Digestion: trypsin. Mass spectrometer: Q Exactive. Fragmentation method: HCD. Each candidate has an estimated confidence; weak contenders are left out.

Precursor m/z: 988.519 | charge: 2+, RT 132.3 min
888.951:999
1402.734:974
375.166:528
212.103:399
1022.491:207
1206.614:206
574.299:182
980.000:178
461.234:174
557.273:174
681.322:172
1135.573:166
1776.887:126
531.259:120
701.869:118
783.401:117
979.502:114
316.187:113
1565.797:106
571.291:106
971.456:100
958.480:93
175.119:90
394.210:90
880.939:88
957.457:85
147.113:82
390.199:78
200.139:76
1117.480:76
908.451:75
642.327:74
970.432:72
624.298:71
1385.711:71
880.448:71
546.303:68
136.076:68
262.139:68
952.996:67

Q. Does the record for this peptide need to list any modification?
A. None.

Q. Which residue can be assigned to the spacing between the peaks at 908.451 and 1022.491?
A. The gap amounts to 114.040; the matching residue is asparagine (N) at residue mass 114.043.

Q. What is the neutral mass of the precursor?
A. It comes to 1975.023 Da, via (m/z − 1.00728) × 2.

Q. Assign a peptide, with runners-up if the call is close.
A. AKPNYPVALNNLGYAQDK (prob. 99%)

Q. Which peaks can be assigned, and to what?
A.
147.113,y1
262.139,y2
390.199,y3
461.234,y4
624.298,y5
681.322,y6
908.451,y8
1022.491,y9
1135.573,y10
1206.614,y11
1402.734,y13
701.869,y13++
1565.797,y14
783.401,y14++
1776.887,y16
888.951,y16++
952.996,y17++
200.139,b2
574.299,b5
1385.711,y13-NH3
394.210,b4-NH3
557.273,b5-NH3
546.303,a5
979.502,p-H2O++
980.000,p-NH3++
212.103,int(PN)
375.166,int(PNY)
571.291,int(PNYPV)
642.327,int(PNYPVA)
136.076,Imm-Y

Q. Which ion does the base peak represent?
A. The peak at m/z 888.951 is assigned to y16++, which represents the last 16 residues (PNYPVALNNLGYAQDK), charge 2+.

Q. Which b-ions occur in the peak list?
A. b2 and b5.